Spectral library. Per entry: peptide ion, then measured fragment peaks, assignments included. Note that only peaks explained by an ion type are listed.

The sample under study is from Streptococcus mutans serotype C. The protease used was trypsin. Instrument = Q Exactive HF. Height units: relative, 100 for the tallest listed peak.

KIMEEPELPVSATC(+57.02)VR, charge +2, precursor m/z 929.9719
227.104: 3 = internal EP
261.091: 4 = internal ME
390.133: 11 = internal MEE
603.314: 5 = a5
631.310: 10 = b5
693.340: 3 = y6
889.454: 44 = y8
1002.530: 6 = y9
1228.633: 100 = y11
1339.660: 3 = y12-H2O
1357.658: 13 = y12
1486.701: 14 = y13
1617.761: 21 = y14
1730.837: 3 = y15
Confidence in the match: 99%